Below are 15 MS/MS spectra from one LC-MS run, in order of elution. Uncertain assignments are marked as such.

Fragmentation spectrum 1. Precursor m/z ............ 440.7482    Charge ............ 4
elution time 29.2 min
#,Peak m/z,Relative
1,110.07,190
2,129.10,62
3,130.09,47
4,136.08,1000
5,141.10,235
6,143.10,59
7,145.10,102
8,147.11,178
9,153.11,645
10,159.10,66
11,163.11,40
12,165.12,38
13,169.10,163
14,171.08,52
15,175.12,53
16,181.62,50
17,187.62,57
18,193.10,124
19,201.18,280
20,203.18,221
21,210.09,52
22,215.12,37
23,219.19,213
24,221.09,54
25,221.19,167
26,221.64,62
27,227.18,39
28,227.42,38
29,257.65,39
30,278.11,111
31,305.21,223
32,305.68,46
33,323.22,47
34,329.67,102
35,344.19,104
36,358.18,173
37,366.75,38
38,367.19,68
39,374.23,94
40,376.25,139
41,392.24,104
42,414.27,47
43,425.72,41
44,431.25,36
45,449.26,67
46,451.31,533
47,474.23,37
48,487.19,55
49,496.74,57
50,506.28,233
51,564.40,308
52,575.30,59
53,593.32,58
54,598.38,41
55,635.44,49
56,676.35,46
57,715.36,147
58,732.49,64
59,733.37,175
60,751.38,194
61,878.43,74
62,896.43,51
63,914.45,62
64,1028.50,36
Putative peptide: (itraq8)-SGGSTGYNPALK(itraq8), 99%
Peak annotations: 136.08: immonium Y; 451.31: y1+; 564.40: y2+; 506.28: b3+; 305.21: intact tag; 751.38: b6+; 733.37: b6-H2O+; 392.24: b1+; 449.26: b2+; 732.49: y4+; 914.45: b7+; 575.30: b4-H2O+; 593.32: b4+; 896.43: b7-H2O+; 635.44: y3+; 676.35: b5-H2O+; 366.75: y4++; 1028.50: b8+; 431.25: b2-H2O+

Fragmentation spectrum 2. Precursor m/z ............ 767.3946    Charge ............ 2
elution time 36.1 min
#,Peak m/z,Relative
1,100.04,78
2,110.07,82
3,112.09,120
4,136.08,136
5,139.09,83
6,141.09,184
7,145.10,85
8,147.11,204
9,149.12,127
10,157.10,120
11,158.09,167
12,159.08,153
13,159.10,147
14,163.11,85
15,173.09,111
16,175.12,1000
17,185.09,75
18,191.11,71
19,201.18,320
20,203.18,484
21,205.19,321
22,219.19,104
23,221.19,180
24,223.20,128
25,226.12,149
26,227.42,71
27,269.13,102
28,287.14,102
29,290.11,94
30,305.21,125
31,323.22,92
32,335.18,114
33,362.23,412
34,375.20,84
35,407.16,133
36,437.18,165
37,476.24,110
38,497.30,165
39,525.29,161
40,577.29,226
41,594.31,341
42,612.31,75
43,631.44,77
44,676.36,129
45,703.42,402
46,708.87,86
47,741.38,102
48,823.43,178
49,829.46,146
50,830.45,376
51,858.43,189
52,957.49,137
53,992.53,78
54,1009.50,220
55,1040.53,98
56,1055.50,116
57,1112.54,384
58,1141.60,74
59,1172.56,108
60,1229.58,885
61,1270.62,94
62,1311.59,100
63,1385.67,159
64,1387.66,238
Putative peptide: (itraq8)-GYWFVTTAER, 75%
Peak annotations: 175.12: y1+; 362.23: b1+; 577.29: y5+; 1009.50: y8+; 858.43: b4+; 823.43: y7+; 158.09: y1-NH3+; 497.30: a2+; 525.29: b2+; 136.08: immonium Y; 676.36: y6+; 112.09: immonium R-NH3; 476.24: y4+; 1172.56: y9+; 287.14: y2-NH3+; 1040.53: b6-H2O+; 375.20: y3+; 1141.60: b7-H2O+

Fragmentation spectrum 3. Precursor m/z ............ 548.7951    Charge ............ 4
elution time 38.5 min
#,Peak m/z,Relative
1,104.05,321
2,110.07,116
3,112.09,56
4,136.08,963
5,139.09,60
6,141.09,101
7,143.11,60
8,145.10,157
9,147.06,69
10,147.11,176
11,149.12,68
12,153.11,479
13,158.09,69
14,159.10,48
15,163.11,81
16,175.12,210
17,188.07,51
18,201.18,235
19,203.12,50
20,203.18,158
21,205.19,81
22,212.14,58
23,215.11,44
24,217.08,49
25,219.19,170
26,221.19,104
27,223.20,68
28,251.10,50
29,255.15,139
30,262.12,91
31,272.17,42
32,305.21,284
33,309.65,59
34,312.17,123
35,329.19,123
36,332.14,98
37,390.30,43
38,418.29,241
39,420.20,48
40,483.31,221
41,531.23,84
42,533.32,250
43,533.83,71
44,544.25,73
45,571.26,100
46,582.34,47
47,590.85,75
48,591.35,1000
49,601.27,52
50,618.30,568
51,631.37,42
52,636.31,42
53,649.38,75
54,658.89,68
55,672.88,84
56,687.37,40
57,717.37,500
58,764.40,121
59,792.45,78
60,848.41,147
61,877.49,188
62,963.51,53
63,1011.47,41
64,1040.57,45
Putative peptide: (itraq8)-IDK(itraq8)TDYMVGS(-h2o)YGPR, 85%
Peak annotations: 591.35: b5++; 136.08: immonium Y; 618.30: y6+; 717.37: y7+; 104.05: immonium M; 533.32: b2+; 418.29: b1+; 483.31: b3++; 175.12: y1+; 848.41: y8+; 255.15: y2-NH3+; 312.17: y3-NH3+; 329.19: y3+; 764.40: int DK(itraq8)TD; 672.88: b6++; 649.38: int DK(itraq8)T; 544.25: y5-NH3+; 533.83: b4++; 158.09: y1-NH3+; 309.65: y6++; 112.09: immonium R-NH3; 601.27: y6-NH3+; 217.08: int TD; 582.34: b5-H2O++; 390.30: a1+; 631.37: int DK(itraq8)T-H2O; 272.17: y2+; 1011.47: y9+

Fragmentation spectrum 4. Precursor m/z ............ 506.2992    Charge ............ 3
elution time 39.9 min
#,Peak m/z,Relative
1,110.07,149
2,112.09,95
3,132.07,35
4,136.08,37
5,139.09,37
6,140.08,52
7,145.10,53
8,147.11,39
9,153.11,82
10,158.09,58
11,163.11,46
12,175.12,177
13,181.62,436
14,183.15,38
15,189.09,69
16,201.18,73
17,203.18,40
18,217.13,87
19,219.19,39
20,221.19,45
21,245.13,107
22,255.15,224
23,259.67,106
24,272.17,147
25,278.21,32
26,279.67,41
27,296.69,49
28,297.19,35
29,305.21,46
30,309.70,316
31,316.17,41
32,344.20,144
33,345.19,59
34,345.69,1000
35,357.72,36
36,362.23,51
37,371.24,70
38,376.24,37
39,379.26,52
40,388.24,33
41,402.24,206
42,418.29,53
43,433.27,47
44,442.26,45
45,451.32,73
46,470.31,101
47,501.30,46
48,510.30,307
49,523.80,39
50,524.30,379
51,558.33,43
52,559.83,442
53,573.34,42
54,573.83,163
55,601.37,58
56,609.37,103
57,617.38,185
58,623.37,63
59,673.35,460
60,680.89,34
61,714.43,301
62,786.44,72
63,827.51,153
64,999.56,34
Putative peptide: (itraq8)-RGD(cam)LPFVVPR, 65%
Peak annotations: 345.69: b3++; 673.35: b3-NH3+; 524.30: b6++; 714.43: y6+; 255.15: y2-NH3+; 402.24: b4++; 617.38: y5+; 175.12: y1+; 573.83: b7++; 827.51: y7+; 272.17: y2+; 344.20: int PFV; 245.13: int PF; 259.67: b2++; 470.31: y4+; 112.09: immonium R-NH3; 217.13: int PF-CO; 786.44: b4-NH3+; 371.24: y3+; 623.37: b8++; 158.09: y1-NH3+; 305.21: intact tag; 501.30: b2-NH3+; 357.72: y6++; 999.56: y8+

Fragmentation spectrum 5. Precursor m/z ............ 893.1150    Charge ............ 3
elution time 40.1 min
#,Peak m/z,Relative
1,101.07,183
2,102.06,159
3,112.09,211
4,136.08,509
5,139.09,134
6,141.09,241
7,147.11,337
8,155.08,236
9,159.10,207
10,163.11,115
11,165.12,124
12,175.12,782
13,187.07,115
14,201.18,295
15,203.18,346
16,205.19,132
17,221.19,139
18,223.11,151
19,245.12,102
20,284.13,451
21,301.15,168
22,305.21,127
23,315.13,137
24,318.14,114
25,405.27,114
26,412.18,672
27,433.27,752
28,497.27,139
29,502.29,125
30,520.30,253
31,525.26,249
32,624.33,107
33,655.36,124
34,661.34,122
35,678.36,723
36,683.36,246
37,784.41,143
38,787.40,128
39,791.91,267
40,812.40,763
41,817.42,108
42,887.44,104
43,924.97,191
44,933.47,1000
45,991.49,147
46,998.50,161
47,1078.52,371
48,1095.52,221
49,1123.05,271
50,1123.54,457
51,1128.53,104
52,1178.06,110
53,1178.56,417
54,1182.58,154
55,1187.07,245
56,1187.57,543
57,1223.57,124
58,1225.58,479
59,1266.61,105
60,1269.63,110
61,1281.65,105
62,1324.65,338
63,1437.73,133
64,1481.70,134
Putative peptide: unidentified

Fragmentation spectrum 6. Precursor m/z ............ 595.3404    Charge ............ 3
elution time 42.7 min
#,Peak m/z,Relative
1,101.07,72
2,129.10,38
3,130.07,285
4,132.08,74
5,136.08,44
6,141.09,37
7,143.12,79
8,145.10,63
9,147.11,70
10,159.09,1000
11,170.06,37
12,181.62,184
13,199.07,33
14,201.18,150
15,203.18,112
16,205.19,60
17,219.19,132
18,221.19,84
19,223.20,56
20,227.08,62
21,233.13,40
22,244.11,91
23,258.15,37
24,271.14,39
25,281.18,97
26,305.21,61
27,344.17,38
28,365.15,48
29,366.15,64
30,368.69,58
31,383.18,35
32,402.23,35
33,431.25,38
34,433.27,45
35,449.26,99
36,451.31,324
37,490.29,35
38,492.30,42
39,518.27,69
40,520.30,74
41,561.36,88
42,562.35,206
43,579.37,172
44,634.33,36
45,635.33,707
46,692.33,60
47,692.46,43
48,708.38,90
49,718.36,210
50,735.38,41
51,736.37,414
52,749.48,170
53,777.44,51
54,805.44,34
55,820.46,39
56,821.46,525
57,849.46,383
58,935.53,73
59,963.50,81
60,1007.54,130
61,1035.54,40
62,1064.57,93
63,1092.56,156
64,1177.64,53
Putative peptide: no reliable match

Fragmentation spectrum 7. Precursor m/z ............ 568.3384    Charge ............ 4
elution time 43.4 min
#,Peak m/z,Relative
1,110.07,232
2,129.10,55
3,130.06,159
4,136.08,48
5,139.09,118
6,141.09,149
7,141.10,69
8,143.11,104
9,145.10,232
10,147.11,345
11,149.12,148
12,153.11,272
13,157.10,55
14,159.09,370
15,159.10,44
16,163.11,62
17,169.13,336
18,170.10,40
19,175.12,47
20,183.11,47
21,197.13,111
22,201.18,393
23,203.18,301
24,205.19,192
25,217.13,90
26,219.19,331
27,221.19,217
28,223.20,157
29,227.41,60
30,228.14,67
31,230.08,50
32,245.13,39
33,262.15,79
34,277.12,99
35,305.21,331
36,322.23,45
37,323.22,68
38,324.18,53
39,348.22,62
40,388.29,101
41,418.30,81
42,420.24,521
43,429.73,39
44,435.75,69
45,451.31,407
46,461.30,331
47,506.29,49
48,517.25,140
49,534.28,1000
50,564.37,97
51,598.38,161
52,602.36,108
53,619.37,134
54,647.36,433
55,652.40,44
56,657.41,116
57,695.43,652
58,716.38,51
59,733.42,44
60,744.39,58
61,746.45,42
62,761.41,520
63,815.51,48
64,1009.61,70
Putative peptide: (itraq8)-N(deam)NLNPVWK(itraq8)PFK(itraq8), 98%
Peak annotations: 534.28: b2+; 695.43: y3+; 420.24: b1+; 761.41: b4+; 647.36: b3+; 451.31: y1+; 159.09: immonium W; 169.13: int PV-CO; 305.21: intact tag; 598.38: y2+; 517.25: b2-NH3+; 619.37: a3+; 657.41: y5++; 197.13: int PV; 564.37: y4++; 217.13: int PF-CO; 348.22: y3++; 744.39: b4-NH3+; 506.29: a2+; 815.51: int PVWK(itraq8); 245.13: int PF

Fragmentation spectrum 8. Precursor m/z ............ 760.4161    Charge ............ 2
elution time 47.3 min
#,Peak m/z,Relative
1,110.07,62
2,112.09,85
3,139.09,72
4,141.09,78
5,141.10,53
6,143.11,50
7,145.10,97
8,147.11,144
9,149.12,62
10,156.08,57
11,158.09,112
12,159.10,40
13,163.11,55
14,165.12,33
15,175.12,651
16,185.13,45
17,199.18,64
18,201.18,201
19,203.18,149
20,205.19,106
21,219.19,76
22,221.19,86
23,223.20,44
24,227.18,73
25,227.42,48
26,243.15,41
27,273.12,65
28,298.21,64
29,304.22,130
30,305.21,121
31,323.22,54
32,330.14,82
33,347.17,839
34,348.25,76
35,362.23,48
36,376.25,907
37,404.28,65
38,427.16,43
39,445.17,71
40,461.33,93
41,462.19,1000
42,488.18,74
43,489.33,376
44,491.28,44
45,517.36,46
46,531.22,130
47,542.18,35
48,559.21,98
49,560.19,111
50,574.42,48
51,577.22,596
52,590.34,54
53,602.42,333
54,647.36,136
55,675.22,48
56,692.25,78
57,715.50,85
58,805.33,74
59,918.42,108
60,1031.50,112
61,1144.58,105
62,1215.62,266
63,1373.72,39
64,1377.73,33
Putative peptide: (itraq8)-AILILDN(deam)DGDR, 99%
Peak annotations: 462.19: y4+; 376.25: b1+; 347.17: y3+; 175.12: y1+; 577.22: y5+; 489.33: b2+; 602.42: b3+; 1031.50: y9+; 158.09: y1-NH3+; 560.19: y5-NH3+; 918.42: y8+; 1144.58: y10+; 559.21: y5-H2O+; 112.09: immonium R-NH3; 715.50: b4+; 330.14: y3-NH3+; 692.25: y6+; 805.33: y7+; 227.18: int IL; 445.17: y4-NH3+; 273.12: y2-NH3+; 199.18: int IL-CO; 675.22: y6-NH3+

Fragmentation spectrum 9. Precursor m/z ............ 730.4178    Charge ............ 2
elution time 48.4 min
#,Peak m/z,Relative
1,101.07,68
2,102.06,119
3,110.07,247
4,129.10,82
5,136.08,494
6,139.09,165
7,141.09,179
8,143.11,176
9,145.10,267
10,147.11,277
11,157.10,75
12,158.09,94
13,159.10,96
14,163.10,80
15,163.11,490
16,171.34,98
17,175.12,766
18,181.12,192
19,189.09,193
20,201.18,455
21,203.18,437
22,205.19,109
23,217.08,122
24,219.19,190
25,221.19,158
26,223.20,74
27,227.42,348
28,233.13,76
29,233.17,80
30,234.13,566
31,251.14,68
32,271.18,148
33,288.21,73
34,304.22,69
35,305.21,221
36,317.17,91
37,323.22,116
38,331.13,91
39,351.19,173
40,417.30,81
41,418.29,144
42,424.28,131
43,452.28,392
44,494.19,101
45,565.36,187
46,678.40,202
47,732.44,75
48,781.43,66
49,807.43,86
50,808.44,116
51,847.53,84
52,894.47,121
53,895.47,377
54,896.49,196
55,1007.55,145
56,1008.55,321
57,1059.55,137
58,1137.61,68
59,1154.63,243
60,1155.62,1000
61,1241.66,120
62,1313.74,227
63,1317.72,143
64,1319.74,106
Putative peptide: (itraq8)-FISENYLIR via the M+1 peak, 99%
Peak annotations: 175.12: y1+; 136.08: immonium Y; 452.28: b1+; 895.47: b5+; 1008.55: y8+ 13C; 305.21: intact tag; 678.40: y5+; 565.36: b2+; 271.18: y2-NH3+; 1007.55: y8+; 424.28: a1+; 894.47: y7+; 102.06: immonium E; 808.44: y6+ 13C; 494.19: int SENY; 158.09: y1-NH3+; 331.13: int SEN; 807.43: y6+; 288.21: y2+; 781.43: b4+

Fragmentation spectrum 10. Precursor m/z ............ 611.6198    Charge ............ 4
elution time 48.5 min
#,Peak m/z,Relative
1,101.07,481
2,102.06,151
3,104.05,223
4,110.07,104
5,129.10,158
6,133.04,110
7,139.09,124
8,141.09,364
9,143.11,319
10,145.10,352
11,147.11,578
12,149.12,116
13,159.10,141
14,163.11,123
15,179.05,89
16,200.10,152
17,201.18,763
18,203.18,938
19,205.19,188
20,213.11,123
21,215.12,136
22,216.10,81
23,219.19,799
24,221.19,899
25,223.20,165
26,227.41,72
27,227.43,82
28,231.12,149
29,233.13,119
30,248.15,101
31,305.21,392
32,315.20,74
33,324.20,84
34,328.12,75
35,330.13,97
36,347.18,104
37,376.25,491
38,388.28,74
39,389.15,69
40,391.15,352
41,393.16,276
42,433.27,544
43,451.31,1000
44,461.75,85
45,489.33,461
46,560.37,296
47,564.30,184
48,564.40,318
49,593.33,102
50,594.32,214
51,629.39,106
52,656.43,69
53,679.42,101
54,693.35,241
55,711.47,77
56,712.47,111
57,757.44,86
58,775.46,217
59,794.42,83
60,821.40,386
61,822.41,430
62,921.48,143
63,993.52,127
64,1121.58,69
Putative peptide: (itraq8)-ALASQLQDSLK(itraq8)DLK(itraq8) via the M+1 peak, 90%; or (itraq8)-ALASQLQ(deam)DSLK(itraq8)DLK(itraq8), 5%
Deamidation and a 13C precursor both add about 1 Da.
Peak annotations (best match): 451.31: y1+; 376.25: b1+; 101.07: immonium Q; 489.33: b2+; 305.21: intact tag; 564.40: y2+; 560.37: b3+; 775.46: b5+; 629.39: b4-H2O+; 679.42: y3+; 757.44: b5-H2O+; 656.43: y6++

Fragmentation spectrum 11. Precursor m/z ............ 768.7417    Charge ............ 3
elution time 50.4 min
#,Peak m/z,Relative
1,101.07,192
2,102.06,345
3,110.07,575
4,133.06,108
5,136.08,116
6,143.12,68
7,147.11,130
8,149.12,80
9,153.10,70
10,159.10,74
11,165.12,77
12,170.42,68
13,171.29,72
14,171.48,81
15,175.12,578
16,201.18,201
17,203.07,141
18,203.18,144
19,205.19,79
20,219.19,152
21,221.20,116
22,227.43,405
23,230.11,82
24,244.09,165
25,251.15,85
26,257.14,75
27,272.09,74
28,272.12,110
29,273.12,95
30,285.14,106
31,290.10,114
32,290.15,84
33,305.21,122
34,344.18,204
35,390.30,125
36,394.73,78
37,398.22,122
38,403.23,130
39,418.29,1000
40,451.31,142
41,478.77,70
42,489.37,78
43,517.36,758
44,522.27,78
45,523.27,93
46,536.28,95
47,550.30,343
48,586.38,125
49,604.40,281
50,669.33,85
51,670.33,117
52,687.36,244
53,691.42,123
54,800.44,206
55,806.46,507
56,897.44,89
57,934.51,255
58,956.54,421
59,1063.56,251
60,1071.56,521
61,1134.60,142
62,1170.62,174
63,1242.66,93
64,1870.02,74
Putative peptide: (itraq8)-LVSSDQEAVN(deam)GVLHFIDR, 90%
Peak annotations: 418.29: b1+; 517.36: b2+; 175.12: y1+; 110.07: immonium H; 1071.56: y9+; 806.46: b5+; 956.54: y8+; 102.06: immonium E; 550.30: y4+; 604.40: b3+; 934.51: b6+; 1063.56: b7+; 687.36: y5+; 800.44: y6+; 344.18: y5++; 101.07: immonium Q; 1170.62: y10+; 244.09: int DQ; 1134.60: b8+; 203.07: int SD; 403.23: y3+; 390.30: a1+; 586.38: b3-H2O+; 691.42: b4+; 398.22: int LHF; 670.33: y5-NH3+; 290.10: int SSD; 272.12: int VN(deam)G; 536.28: y9++; 273.12: y2-NH3+; 251.15: int LH; 290.15: y2+; 489.37: a2+; 272.09: int SSD-H2O; 478.77: y8++

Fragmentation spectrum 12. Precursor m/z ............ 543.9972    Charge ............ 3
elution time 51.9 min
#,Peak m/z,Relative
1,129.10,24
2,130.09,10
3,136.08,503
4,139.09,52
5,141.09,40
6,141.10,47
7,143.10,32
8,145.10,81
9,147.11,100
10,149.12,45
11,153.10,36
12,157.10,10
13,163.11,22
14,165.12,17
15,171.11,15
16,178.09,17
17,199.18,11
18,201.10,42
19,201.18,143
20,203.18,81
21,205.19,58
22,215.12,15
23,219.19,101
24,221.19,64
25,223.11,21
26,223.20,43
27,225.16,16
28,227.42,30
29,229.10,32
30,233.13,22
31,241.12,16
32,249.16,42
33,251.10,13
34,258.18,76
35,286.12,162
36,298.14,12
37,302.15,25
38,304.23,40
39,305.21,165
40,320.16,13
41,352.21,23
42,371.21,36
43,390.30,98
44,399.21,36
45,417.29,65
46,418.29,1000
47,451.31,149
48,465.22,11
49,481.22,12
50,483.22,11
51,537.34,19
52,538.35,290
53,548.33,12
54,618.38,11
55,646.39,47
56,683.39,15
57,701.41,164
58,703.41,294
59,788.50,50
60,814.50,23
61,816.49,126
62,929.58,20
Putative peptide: (itraq8)-IPMGLLYSK(itraq8), 99%
Peak annotations: 418.29: b1+; 136.08: immonium Y; 703.41: b4+; 538.35: y2+; 305.21: intact tag; 701.41: y3+; 286.12: int PMG; 451.31: y1+; 816.49: b5+; 390.30: a1+; 788.50: a5+; 646.39: b3+; 201.10: int PM-CO; 399.21: int PMGL; 229.10: int PM; 814.50: y4+; 223.11: int YS-CO; 929.58: b6+; 171.11: int GL; 683.39: y3-H2O+; 251.10: int YS; 618.38: a3+

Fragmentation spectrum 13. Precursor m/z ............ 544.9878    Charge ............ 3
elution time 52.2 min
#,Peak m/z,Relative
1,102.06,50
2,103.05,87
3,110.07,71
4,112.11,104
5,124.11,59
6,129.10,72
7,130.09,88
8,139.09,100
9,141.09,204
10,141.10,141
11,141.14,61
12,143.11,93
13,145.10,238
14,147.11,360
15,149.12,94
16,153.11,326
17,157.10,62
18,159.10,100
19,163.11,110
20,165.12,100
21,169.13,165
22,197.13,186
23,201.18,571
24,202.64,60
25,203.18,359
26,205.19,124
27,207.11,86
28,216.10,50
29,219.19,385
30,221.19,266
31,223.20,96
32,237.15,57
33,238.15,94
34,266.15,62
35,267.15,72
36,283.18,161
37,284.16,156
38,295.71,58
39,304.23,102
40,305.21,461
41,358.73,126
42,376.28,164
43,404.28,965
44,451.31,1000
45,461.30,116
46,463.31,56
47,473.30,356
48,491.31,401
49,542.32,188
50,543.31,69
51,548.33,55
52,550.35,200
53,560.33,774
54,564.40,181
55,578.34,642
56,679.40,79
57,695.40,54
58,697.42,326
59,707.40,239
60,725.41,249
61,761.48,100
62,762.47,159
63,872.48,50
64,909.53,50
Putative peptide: (itraq8)-VSSFFNT(-h2o)LK(itraq8), 85%
Peak annotations: 451.31: y1+; 404.28: b1+; 560.33: b3-H2O+; 578.34: b3+; 305.21: intact tag; 491.31: b2+; 473.30: b2-H2O+; 697.42: a4+; 725.41: b4+; 707.40: b4-H2O+; 550.35: a3+; 197.13: int T(-h2o)L; 564.40: y2+; 169.13: int T(-h2o)L-CO; 376.28: a1+; 761.48: y4+; 463.31: a2+; 872.48: b5+

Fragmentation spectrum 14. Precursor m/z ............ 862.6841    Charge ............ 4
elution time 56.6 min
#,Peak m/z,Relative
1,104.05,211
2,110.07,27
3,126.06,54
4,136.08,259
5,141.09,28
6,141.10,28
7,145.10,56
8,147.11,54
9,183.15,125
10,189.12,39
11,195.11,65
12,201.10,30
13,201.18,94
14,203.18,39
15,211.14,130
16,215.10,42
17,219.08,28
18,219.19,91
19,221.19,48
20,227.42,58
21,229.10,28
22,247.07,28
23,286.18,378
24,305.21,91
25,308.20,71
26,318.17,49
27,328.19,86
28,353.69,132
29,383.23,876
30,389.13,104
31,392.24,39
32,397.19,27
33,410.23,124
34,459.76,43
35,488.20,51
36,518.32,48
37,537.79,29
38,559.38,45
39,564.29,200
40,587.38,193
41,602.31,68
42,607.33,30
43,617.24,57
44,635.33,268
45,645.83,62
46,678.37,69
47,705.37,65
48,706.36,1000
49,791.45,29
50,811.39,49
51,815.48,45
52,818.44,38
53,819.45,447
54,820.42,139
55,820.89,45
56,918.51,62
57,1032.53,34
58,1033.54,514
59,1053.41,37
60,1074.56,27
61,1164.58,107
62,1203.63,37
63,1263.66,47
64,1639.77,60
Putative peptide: (itraq8)-SGDAAIVDMVPGK(itraq8)PMC(cam)VESFSDYPPLG, 90%
Peak annotations: 706.36: b5+; 383.23: y4+; 1033.54: b8+; 819.45: b6+; 286.18: y3+; 635.33: b4+; 136.08: immonium Y; 104.05: immonium M; 564.29: b3+; 587.38: int PGK(itraq8); 211.14: int PL; 183.15: int PL-CO; 1164.58: b9+; 389.13: int PMC(cam); 305.21: intact tag; 328.19: int IVD; 308.20: int PPL; 678.37: a5+; 195.11: int PP; 918.51: b7+; 617.24: int PMC(cam)VE; 488.20: int PMC(cam)V; 1263.66: b10+; 815.48: int PGK(itraq8)PM; 215.10: int VD; 392.24: b1+; 189.12: y2+; 201.10: int PM-CO; 607.33: a4+; 791.45: a6+; 219.08: int DM-CO; 247.07: int DM; 229.10: int PM

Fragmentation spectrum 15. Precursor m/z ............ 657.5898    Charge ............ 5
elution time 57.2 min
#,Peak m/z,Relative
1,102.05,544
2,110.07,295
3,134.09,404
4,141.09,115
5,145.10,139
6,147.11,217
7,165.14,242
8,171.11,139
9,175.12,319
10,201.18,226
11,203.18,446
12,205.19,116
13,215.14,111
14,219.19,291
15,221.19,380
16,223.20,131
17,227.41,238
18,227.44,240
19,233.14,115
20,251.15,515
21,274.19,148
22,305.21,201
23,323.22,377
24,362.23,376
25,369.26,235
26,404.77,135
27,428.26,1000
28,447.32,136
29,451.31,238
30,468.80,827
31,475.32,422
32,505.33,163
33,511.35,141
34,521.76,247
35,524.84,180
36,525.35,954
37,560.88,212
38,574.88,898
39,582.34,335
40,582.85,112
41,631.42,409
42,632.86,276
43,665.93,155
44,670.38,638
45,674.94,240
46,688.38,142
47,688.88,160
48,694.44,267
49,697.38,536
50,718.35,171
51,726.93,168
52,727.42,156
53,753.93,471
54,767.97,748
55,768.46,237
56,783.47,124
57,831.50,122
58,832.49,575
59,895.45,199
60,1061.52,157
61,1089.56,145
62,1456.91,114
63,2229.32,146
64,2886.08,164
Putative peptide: (itraq8)-K(itraq8)AQLVLSGEELLETLQEK(itraq8)GER via the M+1 peak, 99%
Peak annotations: 525.35: b4++; 574.88: b5++; 468.80: b3++; 767.97: b9++; 832.49: b10++; 102.05: immonium E; 697.38: y9++; 753.93: y10++; 631.42: b6++; 582.34: y7++; 175.12: y1+; 632.86: y8++; 694.44: b8-H2O++; 674.94: b7++; 369.26: b1++; 305.21: intact tag; 688.88: y9-NH3++; 665.93: b7-H2O++; 688.38: y9-H2O++; 404.77: b2++

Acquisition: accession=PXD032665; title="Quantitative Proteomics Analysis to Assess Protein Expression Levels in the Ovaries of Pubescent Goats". Organism of origin: Capra hircus. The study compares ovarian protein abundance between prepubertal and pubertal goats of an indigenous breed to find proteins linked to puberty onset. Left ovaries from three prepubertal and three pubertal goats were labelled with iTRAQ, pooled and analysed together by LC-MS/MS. Conditions of this sample: strain: Anhui white goat; material: ovary; itraq mix: prepubertal and pubertal ovaries. Digestion of the proteins employed trypsin. Measured on Q Exactive HF.